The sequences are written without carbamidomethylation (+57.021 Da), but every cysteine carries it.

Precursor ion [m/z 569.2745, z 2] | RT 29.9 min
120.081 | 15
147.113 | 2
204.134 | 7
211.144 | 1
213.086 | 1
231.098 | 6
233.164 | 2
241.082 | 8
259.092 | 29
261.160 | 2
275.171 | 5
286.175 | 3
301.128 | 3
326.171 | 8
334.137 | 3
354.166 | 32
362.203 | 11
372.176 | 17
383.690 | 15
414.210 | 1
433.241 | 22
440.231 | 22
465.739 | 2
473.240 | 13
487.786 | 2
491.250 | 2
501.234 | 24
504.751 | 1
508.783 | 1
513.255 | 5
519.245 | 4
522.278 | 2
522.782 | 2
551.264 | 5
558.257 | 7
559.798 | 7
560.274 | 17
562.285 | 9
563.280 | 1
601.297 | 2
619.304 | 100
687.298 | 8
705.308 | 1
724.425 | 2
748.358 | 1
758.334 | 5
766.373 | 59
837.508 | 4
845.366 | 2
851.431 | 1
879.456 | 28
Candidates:
  EELFGEASAGK | 99%
Elemental formula: C49H76N12O19; Error: -0.5 ppm; Measured neutral mass: 1136.534 Da; Residues the ladder does not order: none
What each peak is: 147.113 = y1 | 204.134 = y2 | 275.171 = y3 | 362.203 = y4 | 433.241 = y5 | 562.285 = y6 | 619.304 = y7 | 766.373 = y8 | 383.690 = y8 2+ | 879.456 = y9 | 440.231 = y9 2+ | 504.751 = y10 2+ | 259.092 = b2 | 372.176 = b3 | 519.245 = b4 | 705.308 = b6 | 601.297 = y7-H2O | 748.358 = y8-H2O | 241.082 = b2-H2O | 354.166 = b3-H2O | 501.234 = b4-H2O | 558.257 = b5-H2O | 687.298 = b6-H2O | 758.334 = b7-H2O | 845.366 = b8-H2O | 231.098 = a2 | 491.250 = a4 | 560.274 = parent-H2O 2+ | 233.164 = int(LF-CO) | 261.160 = int(LF) | 334.137 = int(FGE) | 120.081 = immonium F

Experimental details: Recorded for this sample: run type: standard. The method of fragmentation was HCD. Origin: chemical peptide synthesis.